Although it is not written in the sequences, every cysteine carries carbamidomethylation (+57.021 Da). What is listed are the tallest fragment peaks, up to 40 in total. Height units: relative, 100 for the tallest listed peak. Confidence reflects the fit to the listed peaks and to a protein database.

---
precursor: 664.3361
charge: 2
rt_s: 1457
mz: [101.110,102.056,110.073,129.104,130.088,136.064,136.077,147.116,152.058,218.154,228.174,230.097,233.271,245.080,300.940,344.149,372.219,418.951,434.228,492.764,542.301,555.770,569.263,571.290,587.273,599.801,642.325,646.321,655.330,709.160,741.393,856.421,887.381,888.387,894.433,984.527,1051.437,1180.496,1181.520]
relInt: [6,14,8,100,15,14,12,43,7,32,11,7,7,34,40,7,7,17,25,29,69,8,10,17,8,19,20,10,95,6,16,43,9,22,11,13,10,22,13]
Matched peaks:
- y1 +K, 147.12
- y2 +A, 218.15
- y4 +SE, 434.23
- y5 +H, 571.29
- y6 +A, 642.33
- y7 +V, 741.39
- y8 +D, 856.42
- y9 +K, 984.53
- y9^2+, 492.76
- y10^2+ +V, 542.30
- y11^2+ +D, 599.80
- b2 +ED, 245.08
- b3 +V, 344.15
- b5 +KD, 587.27
- b8 +VAH, 894.43
- b10^2+ +SE, 555.77
- y1-H2O, 129.10
- y1-NH3, 130.09
- b5-H2O, 569.26
- a1, 102.06
- parent-H2O^2+, 655.33
- internal-VK, 228.17
- immonium K, 101.11
- immonium H, 110.07
Shortlist:
* EDVKDVAHSEAK - 99%
Mods: none
Precursor error: +12.1 ppm
Intensity explained: 76%
Bonds covered: 10 of 11
Measured neutral mass: 1326.658 Da
Termini: one end was not made by the enzyme

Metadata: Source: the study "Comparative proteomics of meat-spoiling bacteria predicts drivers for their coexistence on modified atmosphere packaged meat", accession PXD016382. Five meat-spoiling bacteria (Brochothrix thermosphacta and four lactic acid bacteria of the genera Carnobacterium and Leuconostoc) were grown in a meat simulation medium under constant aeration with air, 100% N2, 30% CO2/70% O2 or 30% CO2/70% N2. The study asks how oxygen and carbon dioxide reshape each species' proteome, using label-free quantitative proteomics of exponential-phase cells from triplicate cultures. The digesting enzyme was trypsin. Spectra were acquired by HCD fragmentation; the instrument was Q Exactive HF-X.